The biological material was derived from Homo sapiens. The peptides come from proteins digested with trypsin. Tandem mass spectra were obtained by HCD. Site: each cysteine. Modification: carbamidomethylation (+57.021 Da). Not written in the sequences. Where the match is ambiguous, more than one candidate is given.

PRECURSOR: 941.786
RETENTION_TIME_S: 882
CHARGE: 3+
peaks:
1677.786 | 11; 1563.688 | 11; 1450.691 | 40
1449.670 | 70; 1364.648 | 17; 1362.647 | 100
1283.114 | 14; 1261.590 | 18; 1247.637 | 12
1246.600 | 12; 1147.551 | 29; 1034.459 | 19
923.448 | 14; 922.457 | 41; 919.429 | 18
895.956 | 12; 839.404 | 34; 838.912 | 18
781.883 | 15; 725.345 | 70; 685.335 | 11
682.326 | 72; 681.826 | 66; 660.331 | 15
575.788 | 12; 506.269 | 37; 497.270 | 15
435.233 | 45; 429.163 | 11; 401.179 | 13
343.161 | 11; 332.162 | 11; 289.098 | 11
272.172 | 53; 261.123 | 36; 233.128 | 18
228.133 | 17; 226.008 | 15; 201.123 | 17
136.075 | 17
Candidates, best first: {"YPASLQCVNIN[+0.9840]ISPDEVCQKAYPR": "60%", "YPASLQCVN[+0.9840]INISPDEVCQKAYPR": "35%"}
Same sequence; the site is what is uncertain.
Protein's organism: Homo sapiens | Neutral mass: 2822.336 Da
Matched peaks, taking the likeliest candidate:
y2 +PR 272.172
y3 +Y 435.233
y4 +A 506.269
y7 +CQK 922.457
y9++ +EV 575.788
y11 +PD 1362.647
y11++ 681.826
y12 +S 1449.670
y12++ 725.345
y13++ +I 781.883
y14 +N[+0.9840] 1677.786
y14++ 839.404
y15++ +I 895.956
y21++ 1246.600
b2 +YP 261.123
b3 +A 332.162
b6 +SLQ 660.331
b8 +CV 919.429
b11 +NIN[+0.9840] 1261.590
b4-H2O 401.179
a2 233.128
int(SL) 201.123
int(NI) 228.133
int(QC) 289.098
int(NIN[+0.9840]) 343.161
int(SPDE) 429.163
int(PASLQ) 497.270
imm Y 136.075
y11++ M+1 682.326